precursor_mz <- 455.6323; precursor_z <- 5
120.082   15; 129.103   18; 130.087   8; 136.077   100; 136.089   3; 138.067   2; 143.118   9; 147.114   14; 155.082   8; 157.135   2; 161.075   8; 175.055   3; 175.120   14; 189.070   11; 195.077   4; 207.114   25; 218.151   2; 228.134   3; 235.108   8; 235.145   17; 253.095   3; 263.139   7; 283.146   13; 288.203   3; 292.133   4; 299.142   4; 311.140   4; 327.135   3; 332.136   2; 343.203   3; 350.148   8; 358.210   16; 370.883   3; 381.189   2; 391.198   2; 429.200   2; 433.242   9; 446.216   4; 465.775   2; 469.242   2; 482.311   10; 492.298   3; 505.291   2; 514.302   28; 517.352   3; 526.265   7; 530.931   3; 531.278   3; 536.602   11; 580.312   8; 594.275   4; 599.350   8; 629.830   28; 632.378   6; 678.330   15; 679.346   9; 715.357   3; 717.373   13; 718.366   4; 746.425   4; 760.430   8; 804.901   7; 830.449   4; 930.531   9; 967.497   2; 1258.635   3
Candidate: VYYAGLPDHPGHHLHFSQAK (confidence 0.99)
Chemical formula: C106H148N30O27
Calculated mass: 2273.1130 Da
Bond coverage: 9 of 19
Order not fixed by the main ion series: V1-Y2, Y3-L6, P7-H9, P10-H13, S17-Q18
Fragment assignments: y1 +K 147.11, y2 +A 218.15, y4 +SQ 433.24, y5 +F 580.31, y6 +H 717.37, y7 +L 830.45, y11 1258.64, y11++ 629.83, y14+++ +PDH 536.60, b2 +VY 263.14, y1-H2O 129.10, y1-NH3 130.09, a2 235.15, internal-PG 155.08, internal-YA-CO 207.11, internal-YA 235.11, internal-DH 253.10, internal-YAG 292.13, internal-YY-CO 299.14, internal-YY 327.14, internal-PDH 350.15, internal-HPGH 429.20, internal-PGHHLH 679.35, Imm-F 120.08, Imm-Y 136.08

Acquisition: The analysed material came from Arabidopsis thaliana. The sample: strain: Col-0; genotype: wild type; material: seedlings (cotyledons); treatment: lincomycin; time: 6 days after sowing; extract: soluble protein fraction. Protein digestion was performed with trypsin. These spectra were measured on Q Exactive.